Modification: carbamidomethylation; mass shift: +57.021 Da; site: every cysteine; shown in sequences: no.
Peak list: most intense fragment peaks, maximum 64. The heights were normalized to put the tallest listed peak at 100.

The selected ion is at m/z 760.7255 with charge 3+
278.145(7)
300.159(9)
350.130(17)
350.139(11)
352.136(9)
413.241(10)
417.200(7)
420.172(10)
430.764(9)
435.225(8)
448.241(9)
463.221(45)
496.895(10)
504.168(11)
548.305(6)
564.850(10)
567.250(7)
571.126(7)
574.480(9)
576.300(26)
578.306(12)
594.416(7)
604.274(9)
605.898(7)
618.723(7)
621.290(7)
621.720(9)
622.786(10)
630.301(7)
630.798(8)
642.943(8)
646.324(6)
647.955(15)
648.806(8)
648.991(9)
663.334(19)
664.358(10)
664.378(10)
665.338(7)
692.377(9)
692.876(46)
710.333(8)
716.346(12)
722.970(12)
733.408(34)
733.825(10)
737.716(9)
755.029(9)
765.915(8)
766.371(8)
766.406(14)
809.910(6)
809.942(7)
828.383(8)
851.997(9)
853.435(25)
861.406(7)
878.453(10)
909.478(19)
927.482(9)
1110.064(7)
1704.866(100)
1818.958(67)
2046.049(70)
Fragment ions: y14++ (692.38), y15++ +F (765.92), y17+ +SS (1704.87), y18++ +I (909.48), y20+ +DL (2046.05), b3+ +AYD (350.14), b4+ +L (463.22), b5+ +I (576.30), b6+ +S (663.33), b16-NH3++ (766.37), a4+ (435.23), a5+ (548.31)
Assignment: AYDLISSFGGSGPPAKPPTVYR
Confidence: 0.90
Mods: none | Precursor error: -1.7 ppm | Matched intensity: 35% | Organism: Caulobacter vibrioides | Observed mass: 2279.155 Da

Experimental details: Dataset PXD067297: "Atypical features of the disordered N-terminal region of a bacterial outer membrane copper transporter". The biological material was derived from Caulobacter vibrioides NA1000. Sample conditions: strain: NA1000; medium: PYE. Cleavage enzyme: trypsin. Measurements were performed with timsTOF Pro as the instrument.